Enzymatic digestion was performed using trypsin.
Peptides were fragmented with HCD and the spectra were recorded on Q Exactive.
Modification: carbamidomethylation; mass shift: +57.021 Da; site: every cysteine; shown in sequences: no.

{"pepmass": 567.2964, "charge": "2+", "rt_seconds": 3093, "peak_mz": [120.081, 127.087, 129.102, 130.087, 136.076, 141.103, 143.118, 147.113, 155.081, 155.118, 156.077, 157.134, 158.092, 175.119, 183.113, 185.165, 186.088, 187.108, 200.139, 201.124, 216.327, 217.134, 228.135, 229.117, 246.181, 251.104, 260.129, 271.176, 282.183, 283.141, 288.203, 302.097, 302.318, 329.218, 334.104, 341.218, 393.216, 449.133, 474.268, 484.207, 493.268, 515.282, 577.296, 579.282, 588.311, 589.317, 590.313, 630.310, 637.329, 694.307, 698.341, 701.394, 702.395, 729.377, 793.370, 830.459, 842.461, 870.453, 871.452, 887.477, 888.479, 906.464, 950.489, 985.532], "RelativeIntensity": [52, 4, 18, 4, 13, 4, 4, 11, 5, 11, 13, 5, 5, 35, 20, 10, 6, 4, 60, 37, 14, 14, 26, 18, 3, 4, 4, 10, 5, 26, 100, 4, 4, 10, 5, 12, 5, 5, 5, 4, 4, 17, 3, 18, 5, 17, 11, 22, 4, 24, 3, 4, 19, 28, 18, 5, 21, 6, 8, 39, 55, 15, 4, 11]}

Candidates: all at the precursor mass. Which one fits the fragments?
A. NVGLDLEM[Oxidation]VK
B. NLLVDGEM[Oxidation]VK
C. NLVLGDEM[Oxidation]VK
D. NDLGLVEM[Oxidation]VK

B

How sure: 0.99
What each peak is: y1-H2O at 129.102, y1-NH3 at 130.087, y1 at 147.113, a2 at 200.139, b2 at 228.135, y2 at 246.181, int(DGE) at 302.097, y3-CH4SO at 329.218, int(GEM[Oxidation]) at 334.104, b3 at 341.218, y3 at 393.216, int(DGEM[Oxidation]) at 449.133, y5-CH4SO at 515.282, y5 at 579.282, y6-CH4SO at 630.310, y6 at 694.307, y7-CH4SO at 729.377, y7 at 793.370, y8-CH4SO at 842.461, y8 at 906.464